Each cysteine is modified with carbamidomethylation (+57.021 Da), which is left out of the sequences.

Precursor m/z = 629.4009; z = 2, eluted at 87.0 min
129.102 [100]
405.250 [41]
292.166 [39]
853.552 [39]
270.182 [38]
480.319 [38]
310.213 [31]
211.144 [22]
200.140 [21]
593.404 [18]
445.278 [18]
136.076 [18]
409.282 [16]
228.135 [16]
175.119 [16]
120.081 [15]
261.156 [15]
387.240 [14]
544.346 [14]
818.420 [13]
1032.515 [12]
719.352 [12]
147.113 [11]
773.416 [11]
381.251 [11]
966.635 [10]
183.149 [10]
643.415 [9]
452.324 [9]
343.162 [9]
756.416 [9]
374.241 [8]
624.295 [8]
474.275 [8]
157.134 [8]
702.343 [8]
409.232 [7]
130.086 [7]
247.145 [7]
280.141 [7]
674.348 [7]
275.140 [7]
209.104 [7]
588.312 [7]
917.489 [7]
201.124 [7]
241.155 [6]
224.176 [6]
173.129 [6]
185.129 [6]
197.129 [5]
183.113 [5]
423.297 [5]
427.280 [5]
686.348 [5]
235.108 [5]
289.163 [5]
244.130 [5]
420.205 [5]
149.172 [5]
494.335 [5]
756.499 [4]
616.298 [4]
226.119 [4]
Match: YKLPLVVAINK
Conf.: 99%
Competing matches: n/a
Modified residues: none; Molecular formula: C61H104N14O14; Calculated mass: 1256.7856 Da; Error: +1.3 ppm; Bonds covered: 9 of 10; From protein: Formate--tetrahydrofolate ligase (fhs, Q8RHF4); Residues: 358-368; Protein's organism: Fusobacterium nucleatum
Identified fragments: 147.113 [y1 +K], 261.156 [y2 +N], 374.241 [y3 +I], 445.278 [y4 +A], 544.346 [y5 +V], 643.415 [y6 +V], 756.499 [y7 +L], 853.552 [y8 +P], 427.280 [y8++], 966.635 [y9 +L], 292.166 [b2 +YK], 405.250 [b3 +L], 129.102 [y1-H2O], 130.086 [y1-NH3], 244.130 [y2-NH3], 275.140 [b2-NH3], 387.240 [b3-H2O], 270.182 [VVA internal], 310.213 [PLV internal], 409.282 [PLVV internal], 423.297 [LPLV internal], 452.324 [KLPL internal], 480.319 [PLVVA internal], 593.404 [PLVVAI internal], 136.076 [immonium Y]

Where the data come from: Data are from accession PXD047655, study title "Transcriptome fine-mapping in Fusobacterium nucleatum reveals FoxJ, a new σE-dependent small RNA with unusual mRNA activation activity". The origin of the sample is Fusobacterium nucleatum subsp. nucleatum ATCC 23726. Recorded for this sample: strain: ATCC 23726; material: cells; genome: NZ_CP028109.1. Protein cleavage by trypsin. For these measurements the instrument was Orbitrap Fusion and fragmentation was done by HCD.